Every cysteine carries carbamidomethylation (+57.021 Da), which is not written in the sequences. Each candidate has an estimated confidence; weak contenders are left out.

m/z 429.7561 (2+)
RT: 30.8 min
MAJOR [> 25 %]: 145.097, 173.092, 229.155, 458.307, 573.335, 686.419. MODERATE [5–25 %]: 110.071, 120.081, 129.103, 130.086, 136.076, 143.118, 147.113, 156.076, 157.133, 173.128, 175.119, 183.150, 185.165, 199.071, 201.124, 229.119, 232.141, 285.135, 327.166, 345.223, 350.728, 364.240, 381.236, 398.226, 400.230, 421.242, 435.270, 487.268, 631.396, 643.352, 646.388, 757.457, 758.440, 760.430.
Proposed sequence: TAIDLIGR
Confidence in the match: 99%
Modified residues: none
Elemental formula: C37H67N11O12
Calculated monoisotopic mass: 857.4971 Da
Precursor mass error: +0.7 ppm
Matched intensity: 63%
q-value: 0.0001
Neutral mass: 857.498 Da
Order not fixed by the main ion series: none
Explained peaks: 145.10 [a2], 173.09 [b2], 175.12 [y1], 201.12 [internal ID-CO], 229.12 [internal ID], 232.14 [y2], 345.22 [y3], 421.24 [precursor-NH3++], 458.31 [y4], 573.34 [y5], 686.42 [y6], 757.46 [y7]

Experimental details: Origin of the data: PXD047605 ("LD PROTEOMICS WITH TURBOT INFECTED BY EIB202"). The sample was sourced from Scophthalmus maximus. Conditions of this sample: material: liver lipid droplets; time: 48 hours post-injection; treatment: PBS injection (control). The proteins had been digested by trypsin. Spectra from Q Exactive HF, fragmentation method HCD.